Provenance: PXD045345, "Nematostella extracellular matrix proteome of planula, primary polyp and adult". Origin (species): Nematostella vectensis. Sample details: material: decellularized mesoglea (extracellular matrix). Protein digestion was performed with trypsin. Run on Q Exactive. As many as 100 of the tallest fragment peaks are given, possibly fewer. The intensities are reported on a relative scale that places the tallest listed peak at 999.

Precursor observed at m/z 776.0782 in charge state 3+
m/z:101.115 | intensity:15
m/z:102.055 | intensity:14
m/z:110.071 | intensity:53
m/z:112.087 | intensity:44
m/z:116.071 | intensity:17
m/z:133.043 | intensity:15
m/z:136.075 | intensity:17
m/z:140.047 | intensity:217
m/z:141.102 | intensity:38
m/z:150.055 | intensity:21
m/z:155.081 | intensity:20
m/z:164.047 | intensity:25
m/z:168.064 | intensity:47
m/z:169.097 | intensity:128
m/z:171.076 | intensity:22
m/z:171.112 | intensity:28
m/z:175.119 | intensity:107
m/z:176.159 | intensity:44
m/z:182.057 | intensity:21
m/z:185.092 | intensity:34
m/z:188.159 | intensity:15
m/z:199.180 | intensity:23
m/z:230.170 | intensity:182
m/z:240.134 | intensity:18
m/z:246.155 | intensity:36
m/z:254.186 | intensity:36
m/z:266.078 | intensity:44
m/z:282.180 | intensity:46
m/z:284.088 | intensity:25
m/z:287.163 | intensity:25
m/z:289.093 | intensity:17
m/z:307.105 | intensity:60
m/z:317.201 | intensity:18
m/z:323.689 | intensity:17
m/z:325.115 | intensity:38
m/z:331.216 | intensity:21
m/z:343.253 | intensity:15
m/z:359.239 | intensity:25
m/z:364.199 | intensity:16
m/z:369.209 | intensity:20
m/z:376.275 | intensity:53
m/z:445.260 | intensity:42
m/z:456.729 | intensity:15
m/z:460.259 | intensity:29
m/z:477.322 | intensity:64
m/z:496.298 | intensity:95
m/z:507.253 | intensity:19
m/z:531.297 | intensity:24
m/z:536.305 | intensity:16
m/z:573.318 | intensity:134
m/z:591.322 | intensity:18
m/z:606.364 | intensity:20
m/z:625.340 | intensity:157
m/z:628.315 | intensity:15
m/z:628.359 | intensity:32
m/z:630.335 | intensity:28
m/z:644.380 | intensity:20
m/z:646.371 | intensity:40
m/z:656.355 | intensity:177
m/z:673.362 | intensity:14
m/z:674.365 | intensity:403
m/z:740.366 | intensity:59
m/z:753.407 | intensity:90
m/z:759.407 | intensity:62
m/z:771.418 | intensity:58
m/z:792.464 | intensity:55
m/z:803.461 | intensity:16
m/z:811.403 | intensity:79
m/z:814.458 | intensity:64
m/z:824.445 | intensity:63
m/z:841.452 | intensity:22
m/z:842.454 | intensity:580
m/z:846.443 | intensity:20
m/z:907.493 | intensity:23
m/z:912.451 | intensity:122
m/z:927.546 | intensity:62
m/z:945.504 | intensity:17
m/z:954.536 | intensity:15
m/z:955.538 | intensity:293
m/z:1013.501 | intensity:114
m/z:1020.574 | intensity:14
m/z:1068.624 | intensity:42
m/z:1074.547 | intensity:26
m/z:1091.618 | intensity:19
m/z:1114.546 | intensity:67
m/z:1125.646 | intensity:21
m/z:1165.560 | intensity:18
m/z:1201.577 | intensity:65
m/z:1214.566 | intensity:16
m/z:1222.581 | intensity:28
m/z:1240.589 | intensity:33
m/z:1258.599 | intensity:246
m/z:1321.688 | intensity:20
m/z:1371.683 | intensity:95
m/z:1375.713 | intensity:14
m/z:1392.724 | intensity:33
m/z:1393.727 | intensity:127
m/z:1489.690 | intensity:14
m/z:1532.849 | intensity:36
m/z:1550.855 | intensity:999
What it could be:
1. [TMT6plex]-SQQTPAIIGSTTTADEHLAR: 0.99
Mods: a TMT 6/10/11-plex tag on the N-terminus
Formula: C95[13C]4H165N28[15N]O35
Calculated monoisotopic mass: 2325.2127 Da
Precursor error: +0.0 ppm
Source protein: Argonaute 2 (U3MH35)
Protein positions: 230-249
Protein's organism: Nematostella vectensis
Peak labels: b6 = 842.454, b4 = 674.365, b7 = 955.538, y12 = 1258.599, intact tag = 230.170, b4-H2O = 656.355, y5 = 625.340, b3 = 573.318, PA internal = 169.097, y8 = 912.451, y9 = 1013.501, y1 = 175.119, y4 = 496.298, y13 = 1371.683, b5-H2O = 753.407, y7 = 811.403, y10 = 1114.546, y11 = 1201.577, a6 = 814.458, b6-H2O = 824.445, a7 = 927.546, y6 = 740.366, b5 = 771.418, Imm-H = 110.071, PAI internal = 282.180, Imm-R-NH3 = 112.087, b8 = 1068.624, b2 = 445.260, a4 = 646.371, PA-CO internal = 141.102, y2 = 246.155, y12-H2O = 1240.589, IG internal = 171.112, y3 = 359.239, b9 = 1125.646, y9^2 = 507.253, b1 = 317.201, y8^2 = 456.729, Imm-E = 102.055